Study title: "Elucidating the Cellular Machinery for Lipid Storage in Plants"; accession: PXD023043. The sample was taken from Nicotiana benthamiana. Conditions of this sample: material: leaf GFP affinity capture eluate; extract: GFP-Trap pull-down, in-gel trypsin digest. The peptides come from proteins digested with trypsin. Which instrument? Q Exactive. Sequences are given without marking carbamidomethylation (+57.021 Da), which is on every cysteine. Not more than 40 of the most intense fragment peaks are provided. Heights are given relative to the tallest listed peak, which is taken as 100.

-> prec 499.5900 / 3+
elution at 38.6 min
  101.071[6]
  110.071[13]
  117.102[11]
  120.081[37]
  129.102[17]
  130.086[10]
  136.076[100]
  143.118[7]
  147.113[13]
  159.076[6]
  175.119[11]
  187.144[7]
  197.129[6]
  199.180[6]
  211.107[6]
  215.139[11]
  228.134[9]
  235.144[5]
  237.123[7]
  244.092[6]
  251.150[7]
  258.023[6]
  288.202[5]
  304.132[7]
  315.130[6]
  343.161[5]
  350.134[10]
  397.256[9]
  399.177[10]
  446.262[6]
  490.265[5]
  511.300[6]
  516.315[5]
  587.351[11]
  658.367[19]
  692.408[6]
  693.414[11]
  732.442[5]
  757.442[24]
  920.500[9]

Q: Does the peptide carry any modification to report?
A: Modifications to report: none.

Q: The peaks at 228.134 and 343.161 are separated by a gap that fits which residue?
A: Gap 115.027: aspartate (D), residue mass 115.027.

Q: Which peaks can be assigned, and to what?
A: 101.071 = imm(Q); 110.071 = imm(H); 120.081 = imm(F); 129.102 = y1-H2O+; 130.086 = y1-NH3+; 136.076 = imm(Y); 147.113 = y1+; 211.107 = b2-NH3+; 228.134 = b2+; 244.092 = internal QD; 251.150 = internal HL; 315.130 = internal QDA; 343.161 = b3+; 350.134 = internal DAY; 397.256 = y3+; 399.177 = internal FNH; 511.300 = y4+; 658.367 = y5+; 757.442 = y6+; 920.500 = y7+

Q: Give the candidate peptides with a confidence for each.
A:
* VQDAYYVFNHLK 99%